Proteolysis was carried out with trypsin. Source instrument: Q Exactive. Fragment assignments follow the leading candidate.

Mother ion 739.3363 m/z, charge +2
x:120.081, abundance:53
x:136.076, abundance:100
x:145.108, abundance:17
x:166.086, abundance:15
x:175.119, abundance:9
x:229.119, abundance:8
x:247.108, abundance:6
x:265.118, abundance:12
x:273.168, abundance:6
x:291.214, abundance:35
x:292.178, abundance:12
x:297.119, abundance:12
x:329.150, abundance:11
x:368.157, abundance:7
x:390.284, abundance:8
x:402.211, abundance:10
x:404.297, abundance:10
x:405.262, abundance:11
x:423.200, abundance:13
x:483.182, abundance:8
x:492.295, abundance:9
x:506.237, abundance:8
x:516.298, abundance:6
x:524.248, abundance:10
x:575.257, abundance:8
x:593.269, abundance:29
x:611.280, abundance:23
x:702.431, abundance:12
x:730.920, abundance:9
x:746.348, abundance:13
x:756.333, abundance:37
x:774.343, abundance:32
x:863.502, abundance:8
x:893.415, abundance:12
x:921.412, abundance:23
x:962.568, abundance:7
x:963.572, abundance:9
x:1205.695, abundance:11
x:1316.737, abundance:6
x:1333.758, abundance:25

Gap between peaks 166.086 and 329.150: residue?
The observed gap, 163.064, agrees with the residue mass of tyrosine (Y), 163.063.

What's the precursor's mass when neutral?
By the relation M = (m/z − 1.00728) × 2, M is 1476.658 Da.

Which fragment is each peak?
166.086	y1 +F
329.150	y2 +Y
423.200	b2 +(itraq4)-YD
524.248	b3 +T
611.280	b4 +S
774.343	b5 +Y
921.412	b6 +F
506.237	b3-H2O
593.269	b4-H2O
756.333	b5-H2O
746.348	a5
893.415	a6
229.119	internal-VE
120.081	imm. F
136.076	imm. Y
145.108	whole tag

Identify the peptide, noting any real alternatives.
(itraq4)-YDTSYFVEYF 0.99

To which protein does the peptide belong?
Succinate dehydrogenase [ubiquinone] flavoprotein subunit, mitochondrial (Sdha, Q8K2B3), residues 211 to 220.

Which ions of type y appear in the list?
y1 and y2.